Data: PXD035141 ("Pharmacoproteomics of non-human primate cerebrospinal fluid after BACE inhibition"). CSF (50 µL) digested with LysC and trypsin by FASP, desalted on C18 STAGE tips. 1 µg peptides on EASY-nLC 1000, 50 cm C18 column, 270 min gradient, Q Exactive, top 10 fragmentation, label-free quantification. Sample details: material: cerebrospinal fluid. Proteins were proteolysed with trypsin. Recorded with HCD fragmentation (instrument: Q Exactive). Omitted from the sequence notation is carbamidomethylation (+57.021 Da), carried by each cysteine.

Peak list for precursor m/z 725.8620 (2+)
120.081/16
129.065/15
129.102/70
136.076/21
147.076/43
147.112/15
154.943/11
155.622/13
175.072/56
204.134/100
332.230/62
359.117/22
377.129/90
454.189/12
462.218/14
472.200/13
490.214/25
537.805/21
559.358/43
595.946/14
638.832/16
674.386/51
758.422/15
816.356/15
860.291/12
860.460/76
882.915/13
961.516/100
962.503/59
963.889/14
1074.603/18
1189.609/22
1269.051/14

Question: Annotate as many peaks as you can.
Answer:
y1 +K 147.112
y2 +G 204.134
y3 +K 332.230
y5 +NL 559.358
y6 +D 674.386
y7 +W 860.460
y8 +T 961.516
y9 +L 1074.603
y9(2+) 537.805
y10 +D 1189.609
y11(2+) +S 638.832
b2 +SS 175.072
b4 +SD 377.129
b5 +L 490.214
y1-18 129.102
b4-18 359.117
b5-18 472.200
a2 147.076
a5 462.218

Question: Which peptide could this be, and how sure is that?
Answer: SSSDLTWDNLKGK
Estimated confidence: near certain, 99%

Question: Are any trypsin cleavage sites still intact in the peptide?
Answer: Total missed: 1 (after K11).